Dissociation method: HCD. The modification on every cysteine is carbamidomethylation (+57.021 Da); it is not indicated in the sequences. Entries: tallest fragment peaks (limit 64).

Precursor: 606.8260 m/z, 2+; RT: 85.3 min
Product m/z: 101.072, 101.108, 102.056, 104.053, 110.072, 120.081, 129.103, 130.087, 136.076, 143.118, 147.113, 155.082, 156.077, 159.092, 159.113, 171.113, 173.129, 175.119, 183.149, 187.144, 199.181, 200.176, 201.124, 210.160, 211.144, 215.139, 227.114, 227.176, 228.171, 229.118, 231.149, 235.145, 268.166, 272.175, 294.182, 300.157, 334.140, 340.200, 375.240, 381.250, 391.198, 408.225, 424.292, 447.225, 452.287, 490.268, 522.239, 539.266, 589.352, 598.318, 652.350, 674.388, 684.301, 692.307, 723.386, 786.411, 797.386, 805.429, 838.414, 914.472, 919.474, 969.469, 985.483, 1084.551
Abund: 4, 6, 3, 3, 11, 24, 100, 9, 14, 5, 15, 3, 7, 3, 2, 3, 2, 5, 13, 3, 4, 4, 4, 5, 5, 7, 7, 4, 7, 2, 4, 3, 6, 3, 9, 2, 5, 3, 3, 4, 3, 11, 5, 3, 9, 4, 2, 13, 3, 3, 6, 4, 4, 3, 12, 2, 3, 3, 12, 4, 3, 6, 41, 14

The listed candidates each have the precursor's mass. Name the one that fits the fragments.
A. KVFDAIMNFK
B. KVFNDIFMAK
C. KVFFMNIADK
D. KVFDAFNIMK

Option A. The counts of b and y ions that match are 15 for A, 6 for B, 6 for C and 9 for D.

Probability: 0.99
Peak identities: 147.113 -> y1 +K, 294.182 -> y2 +F, 408.225 -> y3 +N, 539.266 -> y4 +M, 652.350 -> y5 +I, 723.386 -> y6 +A, 838.414 -> y7 +D, 985.483 -> y8 +F, 1084.551 -> y9 +V, 228.171 -> b2 +KV, 375.240 -> b3 +F, 490.268 -> b4 +D, 674.388 -> b6 +AI, 805.429 -> b7 +M, 919.474 -> b8 +N, 129.103 -> y1-H2O, 130.087 -> y1-NH3, 391.198 -> y3-NH3, 522.239 -> y4-NH3, 210.160 -> b2-H2O, 211.144 -> b2-NH3, 101.108 -> a1, 200.176 -> a2, 598.318 -> p-NH3++, 300.157 -> int DAI, 334.140 -> int FDA, 447.225 -> int FDAI, 104.053 -> imm. M, 120.081 -> imm. F